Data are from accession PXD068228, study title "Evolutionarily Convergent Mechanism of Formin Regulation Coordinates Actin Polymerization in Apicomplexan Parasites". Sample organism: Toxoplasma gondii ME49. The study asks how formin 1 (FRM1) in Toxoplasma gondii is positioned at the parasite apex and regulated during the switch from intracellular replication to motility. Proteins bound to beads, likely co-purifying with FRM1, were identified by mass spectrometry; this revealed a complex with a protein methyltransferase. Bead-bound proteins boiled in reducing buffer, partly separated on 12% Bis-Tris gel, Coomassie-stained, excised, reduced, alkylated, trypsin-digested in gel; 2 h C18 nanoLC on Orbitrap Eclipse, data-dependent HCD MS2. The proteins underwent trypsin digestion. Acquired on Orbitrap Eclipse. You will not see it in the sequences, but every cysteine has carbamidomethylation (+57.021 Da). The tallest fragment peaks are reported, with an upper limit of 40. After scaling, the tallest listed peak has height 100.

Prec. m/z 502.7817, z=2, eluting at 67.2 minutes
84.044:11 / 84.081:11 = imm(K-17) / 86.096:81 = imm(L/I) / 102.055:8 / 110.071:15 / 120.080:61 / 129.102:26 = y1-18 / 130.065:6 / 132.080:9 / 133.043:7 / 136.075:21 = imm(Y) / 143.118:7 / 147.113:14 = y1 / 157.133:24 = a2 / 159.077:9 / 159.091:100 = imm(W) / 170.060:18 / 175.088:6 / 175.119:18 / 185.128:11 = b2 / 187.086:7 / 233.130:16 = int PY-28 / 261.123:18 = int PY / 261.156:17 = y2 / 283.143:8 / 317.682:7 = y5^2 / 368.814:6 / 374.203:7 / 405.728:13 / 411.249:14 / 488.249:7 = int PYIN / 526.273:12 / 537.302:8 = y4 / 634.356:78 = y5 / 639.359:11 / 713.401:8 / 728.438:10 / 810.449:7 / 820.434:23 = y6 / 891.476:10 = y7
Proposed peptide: LAWPYINK (99%)
PTMs: none
Chemical formula: C50H73N11O11
Theoretical neutral mass: 1003.5491 Da
Share of listed intensity explained: 63%
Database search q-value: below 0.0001
Protein: Transmembrane protein (TGME49_253370, S8GTD8)
Residues: 1357-1364
Taxon: Toxoplasma gondii
Neutral mass: 1003.549 Da
Residues whose order the peaks leave open: Y5-I6